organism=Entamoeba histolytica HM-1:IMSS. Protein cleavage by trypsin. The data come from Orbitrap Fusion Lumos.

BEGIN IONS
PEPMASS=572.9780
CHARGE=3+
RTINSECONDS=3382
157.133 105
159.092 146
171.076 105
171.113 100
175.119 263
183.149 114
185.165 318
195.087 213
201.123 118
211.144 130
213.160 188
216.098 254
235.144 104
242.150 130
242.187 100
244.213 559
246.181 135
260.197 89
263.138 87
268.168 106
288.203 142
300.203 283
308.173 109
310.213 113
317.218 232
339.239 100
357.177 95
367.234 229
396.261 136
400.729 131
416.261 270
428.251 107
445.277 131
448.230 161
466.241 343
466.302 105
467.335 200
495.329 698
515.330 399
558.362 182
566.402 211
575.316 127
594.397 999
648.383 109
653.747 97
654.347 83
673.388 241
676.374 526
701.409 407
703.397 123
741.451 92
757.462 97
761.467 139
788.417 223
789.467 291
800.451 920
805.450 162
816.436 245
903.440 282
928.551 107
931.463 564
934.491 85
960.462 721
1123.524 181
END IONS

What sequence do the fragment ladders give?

The precursor has m/z 572.9780 and charge 3+, which gives a neutral mass of 1715.912 Da.

y series (read from the C-terminus; start 19.018, water plus a proton):
y2 246.181: +227.163 = tentatively K + V, order unknown
y3 317.218: +71.037 = A
y4 445.277: +128.059 = Q
y5 558.362: +113.085 = L/I
y6 673.388: +115.026 = D
y7 788.417: +115.029 = D
y8 903.440: +115.023 = a mass that would fit D
y9 960.462: +57.022 = G
y10 1123.524: +163.062 = Y
Mass difference, last y ion to MH+: 593.40 = unidentified residues

b series | from N-terminus | start H+ (1.007):
b ion 396.261: +395.254 = unidentified residues
b ion 495.329: +99.068 = V
b ion 594.397: +99.068 = V
b ion 757.462: +163.065 = Y

Together the steps give [gap 395.254]VVYG[gap 115.023]DDLQA[gap 227.163], with each open stretch written as its mass. L is written for L/I.

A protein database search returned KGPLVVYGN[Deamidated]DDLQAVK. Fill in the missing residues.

KGPL weighs 395.253, for the gap of 395.254.
N[Deamidated] weighs 115.027, for the gap of 115.023.
VK weighs 227.163, for the gap of 227.163.
Calculated mass 1715.909 Da; observed 1715.912 Da.

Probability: 99%
Fragment assignments: 594.397 (b6), 960.462 (y9), 495.329 (b5), 903.440 (y8), 673.388 (y6), 317.218 (y3), 367.234 (int(GPLV)), 788.417 (y7), 566.402 (a6), 467.335 (a5), 558.362 (y5), 1123.524 (y10), 396.261 (b4), 246.181 (y2), 445.277 (y4), 310.213 (int(PLV)), 428.251 (y4-NH3), 268.168 (int(GPL)), 757.462 (b7), 357.177 (int(DLQ))